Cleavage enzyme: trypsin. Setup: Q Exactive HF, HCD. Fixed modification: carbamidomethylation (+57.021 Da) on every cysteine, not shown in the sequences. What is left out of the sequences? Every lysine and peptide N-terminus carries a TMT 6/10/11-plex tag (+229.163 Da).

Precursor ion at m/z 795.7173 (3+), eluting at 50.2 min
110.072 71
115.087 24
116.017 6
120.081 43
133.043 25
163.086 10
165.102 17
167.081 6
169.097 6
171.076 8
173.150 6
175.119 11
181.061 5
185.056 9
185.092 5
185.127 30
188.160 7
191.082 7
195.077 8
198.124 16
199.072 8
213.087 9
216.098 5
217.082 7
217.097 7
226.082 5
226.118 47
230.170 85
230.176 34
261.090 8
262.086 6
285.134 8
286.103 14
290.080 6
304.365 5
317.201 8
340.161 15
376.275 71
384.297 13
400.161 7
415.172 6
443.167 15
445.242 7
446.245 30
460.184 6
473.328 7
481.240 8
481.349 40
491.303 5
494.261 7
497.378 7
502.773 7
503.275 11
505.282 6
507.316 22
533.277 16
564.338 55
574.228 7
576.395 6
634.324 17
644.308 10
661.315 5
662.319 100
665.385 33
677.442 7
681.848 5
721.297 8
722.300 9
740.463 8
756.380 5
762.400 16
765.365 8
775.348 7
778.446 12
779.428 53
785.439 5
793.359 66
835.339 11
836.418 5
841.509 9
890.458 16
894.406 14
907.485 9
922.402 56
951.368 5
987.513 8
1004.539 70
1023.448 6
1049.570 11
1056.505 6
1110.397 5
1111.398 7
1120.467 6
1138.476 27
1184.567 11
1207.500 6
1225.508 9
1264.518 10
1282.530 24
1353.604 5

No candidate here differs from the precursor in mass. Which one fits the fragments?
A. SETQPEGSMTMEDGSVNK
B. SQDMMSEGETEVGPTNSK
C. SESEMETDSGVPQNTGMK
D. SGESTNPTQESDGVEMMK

SESEMETDSGVPQNTGMK, candidate C.

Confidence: firm, 99%
Identified fragments:
- 198.124: internal-PQ-CO
- 199.072: internal-ES-H2O
- 216.098: internal-NT
- 217.082: internal-ES
- 226.118: internal-PQ
- 230.170: whole tag
- 261.090: internal-EM
- 317.201: b1
- 340.161: internal-PQN
- 376.275: y1
- 445.242: y6-H2O^2
- 446.245: b2
- 494.261: y7-NH3^2
- 502.773: y7^2
- 505.282: a3
- 507.316: y2
- 533.277: b3
- 564.338: y3
- 634.324: a4
- 644.308: b4-H2O
- 662.319: b4
- 665.385: y4
- 681.848: y11^2
- 762.400: y5-NH3
- 765.365: a5
- 775.348: b5-H2O
- 779.428: y5
- 793.359: b5
- 890.458: y6-NH3
- 894.406: a6
- 907.485: y6
- 922.402: b6
- 987.513: y7-NH3
- 1004.539: y7
- 1023.448: b7
- 1120.467: b8-H2O
- 1138.476: b8
- 1207.500: b9-H2O
- 1225.508: b9
- 1264.518: b10-H2O
- 1282.530: b10